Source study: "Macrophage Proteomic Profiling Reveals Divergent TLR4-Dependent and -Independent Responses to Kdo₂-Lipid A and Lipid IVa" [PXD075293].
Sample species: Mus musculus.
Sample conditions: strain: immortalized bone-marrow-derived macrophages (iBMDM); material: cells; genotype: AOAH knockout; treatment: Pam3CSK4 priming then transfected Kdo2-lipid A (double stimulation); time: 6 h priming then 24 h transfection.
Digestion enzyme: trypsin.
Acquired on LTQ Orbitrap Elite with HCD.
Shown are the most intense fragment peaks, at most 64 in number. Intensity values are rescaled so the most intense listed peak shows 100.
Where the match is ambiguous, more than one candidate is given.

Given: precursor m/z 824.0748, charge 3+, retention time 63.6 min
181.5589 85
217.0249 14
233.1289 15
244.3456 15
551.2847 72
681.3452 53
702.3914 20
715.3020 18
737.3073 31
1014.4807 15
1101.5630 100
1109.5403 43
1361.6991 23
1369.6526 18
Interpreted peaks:
702.3914: y6
1101.5630: y10
551.2847: y10^2+
1361.6991: y12 +PY
681.3452: y12^2+
1109.5403: b11
1369.6526: b13 +PY
Match: TGKPEAQGGPWPYPSSQTQQAVR
How sure: tentative, 60%
Close rivals: none in contention